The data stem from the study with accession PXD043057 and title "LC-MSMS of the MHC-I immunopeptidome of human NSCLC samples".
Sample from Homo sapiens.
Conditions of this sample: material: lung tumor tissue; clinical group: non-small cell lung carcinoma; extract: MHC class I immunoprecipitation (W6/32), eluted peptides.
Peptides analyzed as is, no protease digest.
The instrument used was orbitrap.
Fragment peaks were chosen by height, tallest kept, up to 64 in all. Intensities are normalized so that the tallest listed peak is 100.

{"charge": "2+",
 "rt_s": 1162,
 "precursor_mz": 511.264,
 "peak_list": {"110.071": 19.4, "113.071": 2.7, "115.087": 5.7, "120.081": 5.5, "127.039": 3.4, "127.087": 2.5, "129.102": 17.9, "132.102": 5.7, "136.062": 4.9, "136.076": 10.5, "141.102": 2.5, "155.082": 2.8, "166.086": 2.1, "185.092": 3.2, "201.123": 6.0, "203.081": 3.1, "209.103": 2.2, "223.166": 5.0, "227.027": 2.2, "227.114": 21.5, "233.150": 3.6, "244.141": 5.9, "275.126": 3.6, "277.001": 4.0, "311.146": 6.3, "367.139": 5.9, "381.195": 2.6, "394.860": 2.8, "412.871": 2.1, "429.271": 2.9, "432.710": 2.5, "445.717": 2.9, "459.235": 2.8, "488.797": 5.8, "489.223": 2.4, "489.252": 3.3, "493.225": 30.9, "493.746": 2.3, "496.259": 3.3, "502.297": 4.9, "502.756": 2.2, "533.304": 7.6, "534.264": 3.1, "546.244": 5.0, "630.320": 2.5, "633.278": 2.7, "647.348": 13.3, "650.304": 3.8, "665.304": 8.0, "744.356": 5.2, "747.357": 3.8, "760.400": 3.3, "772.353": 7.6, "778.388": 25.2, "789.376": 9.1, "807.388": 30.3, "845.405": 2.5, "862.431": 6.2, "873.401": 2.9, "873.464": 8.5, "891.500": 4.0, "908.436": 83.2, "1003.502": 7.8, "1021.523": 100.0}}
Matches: {"SRMNGSRTL": "99%"}
Molecular formula: C39H72N16O14S; Theoretical neutral mass: 1020.5135 Da; Protein's organism: Homo sapiens; Stretches of unproven order: S1-R2
Assigned peaks: 132.102: y1 | 227.114: b2-NH3 | 233.150: y2 | 244.141: b2 | 445.717: b8^2+ | 459.235: y8-NH3^2+ | 489.223: b4 | 502.756: precursor-NH3^2+ | 533.304: y5 | 546.244: b5 | 630.320: y6-NH3 | 633.278: b6 | 647.348: y6 | 772.353: b7-NH3 | 778.388: y7 | 789.376: b7 | 873.401: b8-NH3 | 1021.523: precursor